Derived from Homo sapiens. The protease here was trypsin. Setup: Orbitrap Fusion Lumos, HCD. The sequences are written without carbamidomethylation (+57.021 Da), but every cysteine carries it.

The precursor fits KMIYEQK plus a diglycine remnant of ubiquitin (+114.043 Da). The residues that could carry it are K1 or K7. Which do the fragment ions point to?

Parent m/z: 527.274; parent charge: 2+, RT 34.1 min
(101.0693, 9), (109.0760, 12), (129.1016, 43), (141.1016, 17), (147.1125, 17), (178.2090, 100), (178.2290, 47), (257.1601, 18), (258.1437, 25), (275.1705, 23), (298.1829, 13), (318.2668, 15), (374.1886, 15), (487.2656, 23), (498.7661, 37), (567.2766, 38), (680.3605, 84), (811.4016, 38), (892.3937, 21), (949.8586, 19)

The modification must be on K1, not on K7, to fit y4 at 567.2766, y5 at 680.3605 and y6 at 811.4016. The residue carrying it is K1: K[GG]MIYEQK.

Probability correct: 99%
Peak annotations: Q immonium at 101.0693, y1-H2O at 129.1016, y1 at 147.1125, y2-H2O at 257.1601, y2-NH3 at 258.1437, y2 at 275.1705, b2 at 374.1886, b3 at 487.2656, y4 at 567.2766, y5 at 680.3605, y6 at 811.4016